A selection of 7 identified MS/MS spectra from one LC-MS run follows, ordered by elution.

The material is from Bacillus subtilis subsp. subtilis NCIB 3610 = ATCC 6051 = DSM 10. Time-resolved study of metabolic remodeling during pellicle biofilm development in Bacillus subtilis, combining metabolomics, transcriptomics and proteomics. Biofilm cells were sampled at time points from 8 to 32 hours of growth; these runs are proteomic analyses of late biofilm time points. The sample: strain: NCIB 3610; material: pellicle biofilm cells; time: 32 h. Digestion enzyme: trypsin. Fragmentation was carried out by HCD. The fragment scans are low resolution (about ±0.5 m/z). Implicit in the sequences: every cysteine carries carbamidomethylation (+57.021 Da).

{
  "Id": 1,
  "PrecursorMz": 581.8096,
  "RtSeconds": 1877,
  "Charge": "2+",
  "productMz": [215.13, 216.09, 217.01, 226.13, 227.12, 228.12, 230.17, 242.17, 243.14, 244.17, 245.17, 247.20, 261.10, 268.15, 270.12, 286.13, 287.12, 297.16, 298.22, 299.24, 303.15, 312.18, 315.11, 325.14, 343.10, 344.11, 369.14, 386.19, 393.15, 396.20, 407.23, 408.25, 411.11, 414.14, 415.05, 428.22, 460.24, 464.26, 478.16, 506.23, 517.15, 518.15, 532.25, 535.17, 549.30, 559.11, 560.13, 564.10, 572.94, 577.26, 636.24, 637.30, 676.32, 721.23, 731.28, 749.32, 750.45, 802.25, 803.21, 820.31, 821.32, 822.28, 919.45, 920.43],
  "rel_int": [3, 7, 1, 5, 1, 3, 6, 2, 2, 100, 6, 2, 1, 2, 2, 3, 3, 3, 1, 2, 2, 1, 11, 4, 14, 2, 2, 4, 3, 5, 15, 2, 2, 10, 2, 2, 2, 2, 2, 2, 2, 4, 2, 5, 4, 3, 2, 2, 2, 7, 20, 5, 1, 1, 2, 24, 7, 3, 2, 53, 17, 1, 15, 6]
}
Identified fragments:
a3 216.09
y2 or b3 244.17
a4 315.11
b4-18 325.14
b4 343.10
a5 386.19
b5-18 396.20
y3 407.23
y3 iso1 408.25
b5 414.14
b5 iso1 415.05
y4-17 518.15
y4 535.17
precursor-18^2 572.94
y5 636.24
y5 iso1 637.30
y6-18 731.28
y6 749.32
y6 iso1 750.45
y7 820.31
y7 iso1 821.32
y8 or b9 919.45
Assignment: DGAVALTQYPK [99%]
From protein: Putative dipeptidase YkvY (ykvY, O31689); Species: Bacillus subtilis

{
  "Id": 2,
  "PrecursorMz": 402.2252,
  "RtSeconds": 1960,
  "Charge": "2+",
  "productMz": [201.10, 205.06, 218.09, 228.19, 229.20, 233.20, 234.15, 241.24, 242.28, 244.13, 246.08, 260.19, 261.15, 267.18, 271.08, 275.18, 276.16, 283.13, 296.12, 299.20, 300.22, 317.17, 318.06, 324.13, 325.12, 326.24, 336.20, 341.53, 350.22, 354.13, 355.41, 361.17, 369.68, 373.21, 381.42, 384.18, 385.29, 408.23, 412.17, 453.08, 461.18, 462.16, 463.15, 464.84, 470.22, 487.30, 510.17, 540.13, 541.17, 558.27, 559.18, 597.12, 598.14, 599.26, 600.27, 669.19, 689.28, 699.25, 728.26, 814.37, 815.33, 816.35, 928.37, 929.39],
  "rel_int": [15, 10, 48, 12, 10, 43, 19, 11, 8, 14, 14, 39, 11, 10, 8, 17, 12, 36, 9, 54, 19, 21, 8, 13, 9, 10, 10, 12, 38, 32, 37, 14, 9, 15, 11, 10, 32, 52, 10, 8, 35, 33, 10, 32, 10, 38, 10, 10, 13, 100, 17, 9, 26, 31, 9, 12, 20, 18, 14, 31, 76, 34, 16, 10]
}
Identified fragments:
a2 218.09
b2-18 228.19
y4^2 244.13
b2 246.08
y2 260.19
b3-18 299.20
b3 317.17
y3 373.21
y4 487.30
y5 558.27
y5 iso1 559.18
y6 689.28
Assignment: NMANLLK [98%]
From protein: Plipastatin synthase subunit D (ppsD, P94459); Species: Bacillus subtilis

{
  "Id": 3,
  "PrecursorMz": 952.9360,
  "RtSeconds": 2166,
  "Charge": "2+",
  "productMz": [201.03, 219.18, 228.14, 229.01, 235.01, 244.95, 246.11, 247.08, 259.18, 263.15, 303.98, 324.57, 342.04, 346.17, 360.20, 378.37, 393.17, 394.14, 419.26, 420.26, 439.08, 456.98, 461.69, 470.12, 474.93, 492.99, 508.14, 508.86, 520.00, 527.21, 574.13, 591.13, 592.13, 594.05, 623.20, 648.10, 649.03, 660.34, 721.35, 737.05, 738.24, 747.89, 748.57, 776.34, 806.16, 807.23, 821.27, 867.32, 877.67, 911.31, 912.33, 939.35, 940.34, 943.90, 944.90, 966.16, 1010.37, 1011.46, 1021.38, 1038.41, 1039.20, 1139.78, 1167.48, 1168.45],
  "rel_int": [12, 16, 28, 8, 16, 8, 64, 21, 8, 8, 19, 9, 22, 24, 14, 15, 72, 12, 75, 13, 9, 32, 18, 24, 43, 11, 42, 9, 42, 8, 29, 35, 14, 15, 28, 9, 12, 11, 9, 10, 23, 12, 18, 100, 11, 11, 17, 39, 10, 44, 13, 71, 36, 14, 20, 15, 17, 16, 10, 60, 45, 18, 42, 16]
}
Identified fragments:
y2-18 228.14
y2 246.11
b2 303.98
y3 393.17
y3 iso1 394.14
b3 419.26
b3 iso1 420.26
y4 508.14
b4 or b9^2 520.00
b5-17 574.13
b5 591.13
b5 iso1 592.13
y5 623.20
b6 648.10
y6 738.24
b7 776.34
y7 867.32
b8 939.35
b8 iso1 940.34
precursor-18^2 943.90
b9-17 1021.38
b9 1038.41
b10 1167.48
b10 iso1 1168.45
Assignment: RFDTAGQYVEDDDFVK [99%]
From protein: Putative ribosomal RNA large subunit methyltransferase YwbD (ywbD, P39587); Species: Bacillus subtilis

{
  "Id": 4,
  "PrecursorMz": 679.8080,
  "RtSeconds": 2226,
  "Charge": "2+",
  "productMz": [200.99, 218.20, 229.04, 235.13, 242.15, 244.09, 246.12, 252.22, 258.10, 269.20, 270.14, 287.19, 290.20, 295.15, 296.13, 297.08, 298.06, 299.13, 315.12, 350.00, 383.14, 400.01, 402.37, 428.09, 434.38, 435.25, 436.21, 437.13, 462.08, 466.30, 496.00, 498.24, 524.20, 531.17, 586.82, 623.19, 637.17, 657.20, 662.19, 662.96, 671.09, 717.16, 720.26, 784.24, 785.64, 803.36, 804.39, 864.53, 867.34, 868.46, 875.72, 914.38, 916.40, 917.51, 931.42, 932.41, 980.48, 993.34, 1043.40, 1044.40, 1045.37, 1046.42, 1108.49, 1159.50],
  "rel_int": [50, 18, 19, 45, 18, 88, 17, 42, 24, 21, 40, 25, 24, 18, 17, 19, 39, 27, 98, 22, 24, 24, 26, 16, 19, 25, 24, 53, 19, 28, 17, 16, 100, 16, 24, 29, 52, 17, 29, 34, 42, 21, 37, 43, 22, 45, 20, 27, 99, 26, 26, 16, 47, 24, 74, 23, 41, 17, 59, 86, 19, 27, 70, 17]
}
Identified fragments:
b3 244.09
a4 287.19
y2 290.20
b4-18 297.08
b4 315.12
a5 400.01
b5 428.09
y3 437.13
y7^2 466.30
y4 524.20
y5 637.17
precursor-18^2 671.09
y6 784.24
y7-17 914.38
y7 931.42
y7 iso1 932.41
y8 1044.40
y8 iso1 1045.37
Assignment: GGEAIM[Oxidation]M[Oxidation]LSFDR [99%]
From protein: D-3-phosphoglycerate dehydrogenase (serA, P35136); Species: Bacillus subtilis

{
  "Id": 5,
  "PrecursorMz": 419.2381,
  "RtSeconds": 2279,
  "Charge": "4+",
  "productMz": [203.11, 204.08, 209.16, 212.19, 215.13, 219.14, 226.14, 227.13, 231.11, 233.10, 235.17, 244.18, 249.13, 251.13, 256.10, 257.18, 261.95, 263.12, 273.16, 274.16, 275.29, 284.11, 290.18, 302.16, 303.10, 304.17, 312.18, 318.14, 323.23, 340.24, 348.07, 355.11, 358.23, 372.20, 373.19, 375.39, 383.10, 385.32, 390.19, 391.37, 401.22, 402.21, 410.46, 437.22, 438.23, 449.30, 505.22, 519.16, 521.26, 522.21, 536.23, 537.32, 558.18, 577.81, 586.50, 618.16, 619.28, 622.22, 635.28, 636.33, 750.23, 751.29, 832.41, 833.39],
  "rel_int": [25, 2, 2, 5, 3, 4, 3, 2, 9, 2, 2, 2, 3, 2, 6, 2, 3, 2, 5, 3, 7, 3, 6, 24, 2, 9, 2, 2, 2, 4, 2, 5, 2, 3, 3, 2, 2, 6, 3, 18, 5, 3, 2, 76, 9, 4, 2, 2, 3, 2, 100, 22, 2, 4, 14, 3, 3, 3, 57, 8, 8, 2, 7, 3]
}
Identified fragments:
a2 249.13
y2 275.29
y10^3 391.37
y4 521.26
y10^2 586.50
y5 622.22
y7 832.41
y7 iso1 833.39
Assignment: EFLLPNKPLTMDKK [90%]
From protein: Two-component system WalR/WalK regulatory protein YycH (yycH, Q794W0); Species: Bacillus subtilis

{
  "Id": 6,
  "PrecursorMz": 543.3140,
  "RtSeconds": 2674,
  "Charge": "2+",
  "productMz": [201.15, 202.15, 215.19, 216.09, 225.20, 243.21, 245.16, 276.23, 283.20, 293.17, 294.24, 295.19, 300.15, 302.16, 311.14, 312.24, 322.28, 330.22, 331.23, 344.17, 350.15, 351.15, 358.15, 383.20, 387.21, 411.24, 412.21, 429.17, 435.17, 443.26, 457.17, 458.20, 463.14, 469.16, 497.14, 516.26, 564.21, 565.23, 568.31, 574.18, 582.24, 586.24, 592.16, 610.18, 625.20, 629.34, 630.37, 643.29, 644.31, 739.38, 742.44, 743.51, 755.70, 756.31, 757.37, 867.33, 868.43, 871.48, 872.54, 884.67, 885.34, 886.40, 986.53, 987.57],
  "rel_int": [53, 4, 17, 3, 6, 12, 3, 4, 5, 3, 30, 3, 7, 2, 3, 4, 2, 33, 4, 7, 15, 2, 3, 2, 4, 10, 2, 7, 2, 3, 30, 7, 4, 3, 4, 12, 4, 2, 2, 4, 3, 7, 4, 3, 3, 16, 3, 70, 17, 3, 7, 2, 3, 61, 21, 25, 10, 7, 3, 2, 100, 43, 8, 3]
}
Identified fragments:
b2 215.19
b3 344.17
y3 387.21
a4 429.17
b4 457.17
b4 iso1 458.20
y4 516.26
y5 629.34
y5 iso1 630.37
y6 742.44
y6 iso1 743.51
y7 871.48
y7 iso1 872.54
y8 986.53
y8 iso1 987.57
Assignment: VDELIEIVR [90%]
From protein: Aliphatic sulfonates import ATP-binding protein SsuB (ssuB, P97027); Species: Bacillus subtilis

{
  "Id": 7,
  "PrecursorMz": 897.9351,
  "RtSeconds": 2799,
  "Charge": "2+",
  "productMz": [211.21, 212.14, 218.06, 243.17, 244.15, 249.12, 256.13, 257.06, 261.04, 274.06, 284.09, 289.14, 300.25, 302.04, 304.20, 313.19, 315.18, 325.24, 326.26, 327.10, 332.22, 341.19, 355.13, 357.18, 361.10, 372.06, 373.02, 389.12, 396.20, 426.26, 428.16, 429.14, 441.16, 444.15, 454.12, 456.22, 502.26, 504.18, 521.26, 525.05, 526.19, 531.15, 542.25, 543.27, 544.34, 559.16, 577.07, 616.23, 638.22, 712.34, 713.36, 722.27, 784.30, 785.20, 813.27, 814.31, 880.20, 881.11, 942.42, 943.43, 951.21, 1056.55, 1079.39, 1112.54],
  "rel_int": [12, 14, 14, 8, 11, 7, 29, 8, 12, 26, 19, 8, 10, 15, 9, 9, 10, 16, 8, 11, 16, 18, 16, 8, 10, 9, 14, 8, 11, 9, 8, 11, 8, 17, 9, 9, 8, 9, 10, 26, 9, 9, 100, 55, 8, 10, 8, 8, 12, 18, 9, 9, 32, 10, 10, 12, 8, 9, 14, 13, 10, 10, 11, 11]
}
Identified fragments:
y2 218.06
b3 274.06
y3 332.22
y4-17 428.16
b5-18 444.15
y5 542.25
b6-18 559.16
b6 577.07
y7 712.34
y7 iso1 713.36
y8 813.27
y9 942.42
Assignment: DTGMGDYIETGIPLNAK [99%]
From protein: Cyclic di-AMP synthase CdaA (cdaA, Q45589); Species: Bacillus subtilis